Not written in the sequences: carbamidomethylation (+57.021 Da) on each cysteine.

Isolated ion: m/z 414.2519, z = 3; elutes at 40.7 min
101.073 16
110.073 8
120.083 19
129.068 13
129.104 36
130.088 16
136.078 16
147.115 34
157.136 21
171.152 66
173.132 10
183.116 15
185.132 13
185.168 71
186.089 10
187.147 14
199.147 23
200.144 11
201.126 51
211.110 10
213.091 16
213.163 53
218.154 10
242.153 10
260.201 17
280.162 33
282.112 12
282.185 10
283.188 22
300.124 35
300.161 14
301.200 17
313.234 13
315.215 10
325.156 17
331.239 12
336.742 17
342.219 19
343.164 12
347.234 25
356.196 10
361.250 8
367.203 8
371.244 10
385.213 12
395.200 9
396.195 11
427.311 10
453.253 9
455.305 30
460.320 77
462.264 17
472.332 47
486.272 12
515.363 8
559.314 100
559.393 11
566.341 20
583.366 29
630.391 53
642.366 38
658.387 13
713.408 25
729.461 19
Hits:
* KVNIQVPDSIK: firm, 99%
Modified residues: none; Elemental formula: C55H97N15O17; Calculated mass: 1239.7187 Da; Precursor error: +12.2 ppm; Intensity explained: 34%; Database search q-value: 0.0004; Protein: CdaA regulatory protein CdaR (CNY62_03630, A0A1D2L2N7); Taxon: Brochothrix thermosphacta; Order not shown by the fragments: K1-N3
Fragment assignments: 101.07 = Q immonium, 129.10 = y_1-H2O+, 130.09 = y_1-NH3+, 147.12 = y_1+, 260.20 = y_2+, 280.16 = y_5++, 282.11 = int PDS-H2O, 300.12 = int PDS, 342.22 = b_3+, 347.23 = y_3+, 356.20 = int NIQ, 385.21 = y_7-NH3++, 427.31 = a_4+, 455.31 = b_4+, 462.26 = y_4+, 559.31 = y_5+, 566.34 = b_5-NH3+, 583.37 = b_5+, 658.39 = y_6+

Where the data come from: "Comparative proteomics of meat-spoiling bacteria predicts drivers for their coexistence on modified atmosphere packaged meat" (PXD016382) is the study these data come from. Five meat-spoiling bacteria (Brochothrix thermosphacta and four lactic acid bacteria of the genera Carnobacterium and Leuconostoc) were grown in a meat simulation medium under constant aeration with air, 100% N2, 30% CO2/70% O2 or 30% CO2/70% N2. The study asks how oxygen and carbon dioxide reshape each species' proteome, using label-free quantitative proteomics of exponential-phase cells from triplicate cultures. The sample: material: bacterial cells; medium: meat simulation medium; time: exponential growth phase. enzyme=trypsin. MS2 spectra: HCD, acquired on Q Exactive HF-X.